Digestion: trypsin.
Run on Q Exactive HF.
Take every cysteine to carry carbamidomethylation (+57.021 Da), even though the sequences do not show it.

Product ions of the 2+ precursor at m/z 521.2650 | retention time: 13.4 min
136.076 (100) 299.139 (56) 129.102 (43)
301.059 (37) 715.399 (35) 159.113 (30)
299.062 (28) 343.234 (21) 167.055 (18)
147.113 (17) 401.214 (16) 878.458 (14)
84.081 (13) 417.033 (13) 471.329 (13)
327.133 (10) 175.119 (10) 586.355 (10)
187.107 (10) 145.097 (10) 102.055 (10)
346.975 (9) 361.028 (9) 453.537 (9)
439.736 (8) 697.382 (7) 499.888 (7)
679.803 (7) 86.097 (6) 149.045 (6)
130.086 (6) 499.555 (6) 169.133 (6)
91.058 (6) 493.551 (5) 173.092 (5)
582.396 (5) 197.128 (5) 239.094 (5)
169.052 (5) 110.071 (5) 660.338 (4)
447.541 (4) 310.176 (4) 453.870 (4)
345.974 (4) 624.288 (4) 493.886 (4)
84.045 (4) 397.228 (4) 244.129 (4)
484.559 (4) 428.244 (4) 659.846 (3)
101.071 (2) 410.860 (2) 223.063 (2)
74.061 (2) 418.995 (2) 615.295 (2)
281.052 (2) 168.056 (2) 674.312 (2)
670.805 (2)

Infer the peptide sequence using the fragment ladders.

The 2+ precursor ion, m/z 521.2650, has neutral mass 1040.515 Da.

y series, read from the C-terminus, beginning at water plus a proton (19.018):
y1 147.113: +128.095 = K
y3 343.234: +196.121 = a gap that could be P + V
y4 471.329: +128.095 = K
y5 586.355: +115.026 = D
y6 715.399: +129.044 = E
y7 878.458: +163.059 = Y
Step from the last y ion to MH+: 163.06 = Y

Together the steps give YYEDK(196.121 Da)K, with each open stretch written as its mass.

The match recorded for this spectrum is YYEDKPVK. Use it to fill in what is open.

196.121: PV, 196.121 by calculation
The peptide's calculated mass is 1040.518 Da.

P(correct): 99%
Fragment matches: 84.045 (E-H2O immonium) | 84.081 (K-NH3 immonium) | 102.055 (E immonium) | 129.102 (y(1)-H2O) | 130.086 (y(1)-NH3) | 136.076 (Y immonium) | 147.113 (y(1)) | 169.133 (internal-PV-CO) | 197.128 (internal-PV) | 244.129 (internal-DK) | 299.139 (a(2)) | 327.133 (b(2)) | 343.234 (y(3)) | 439.736 (y(7) 2+) | 471.329 (y(4)) | 586.355 (y(5)) | 697.382 (y(6)-H2O) | 715.399 (y(6)) | 878.458 (y(7))